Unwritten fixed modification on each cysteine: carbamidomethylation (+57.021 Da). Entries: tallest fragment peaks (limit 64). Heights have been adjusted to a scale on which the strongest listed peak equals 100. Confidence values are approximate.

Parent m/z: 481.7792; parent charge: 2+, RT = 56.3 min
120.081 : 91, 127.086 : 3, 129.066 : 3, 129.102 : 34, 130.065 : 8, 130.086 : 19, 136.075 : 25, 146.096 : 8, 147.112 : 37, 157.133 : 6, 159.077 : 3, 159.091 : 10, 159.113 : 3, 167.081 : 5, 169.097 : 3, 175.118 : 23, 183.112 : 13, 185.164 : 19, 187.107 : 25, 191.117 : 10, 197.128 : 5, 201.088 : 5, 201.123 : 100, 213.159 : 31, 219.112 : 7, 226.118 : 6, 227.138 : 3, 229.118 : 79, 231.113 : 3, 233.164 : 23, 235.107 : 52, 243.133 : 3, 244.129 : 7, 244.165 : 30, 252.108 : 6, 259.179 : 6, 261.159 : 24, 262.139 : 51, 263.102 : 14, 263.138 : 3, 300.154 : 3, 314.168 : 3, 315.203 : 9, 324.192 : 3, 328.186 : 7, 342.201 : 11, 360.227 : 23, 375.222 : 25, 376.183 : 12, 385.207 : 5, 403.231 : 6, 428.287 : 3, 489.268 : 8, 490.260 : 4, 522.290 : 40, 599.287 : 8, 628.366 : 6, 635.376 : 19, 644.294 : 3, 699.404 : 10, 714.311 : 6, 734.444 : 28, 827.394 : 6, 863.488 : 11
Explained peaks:
120.081,immonium F
129.102,y1-H2O
130.086,y1-NH3
147.112,y1
185.164,internal VI-CO
201.123,a2
213.159,internal VI
229.118,b2
233.164,internal IF-CO
244.129,y2-H2O
261.159,internal IF
262.139,y2
324.192,internal EVI-H2O
328.186,b3
342.201,internal EVI
360.227,internal VIF
375.222,y3
376.183,internal FID
489.268,internal EVIF
522.290,y4
635.376,y5
734.444,y6
863.488,y7
Proposed peptide: VEVIFIDK
Posterior probability: 99%
Lower-ranked matches: none in contention
PTMs: none
Molecular formula: C46H75N9O13
Calculated mass: 961.5484 Da
Precursor error: -4.8 ppm
Intensity explained: 66%
Organism: Mus musculus
Neutral mass: 961.544 Da
Order not shown by the fragments: none

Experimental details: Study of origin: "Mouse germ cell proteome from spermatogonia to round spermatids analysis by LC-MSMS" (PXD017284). The biological source of the sample is Mus musculus. Digested with trypsin. Fragmentation by HCD; spectra measured on Q Exactive HF.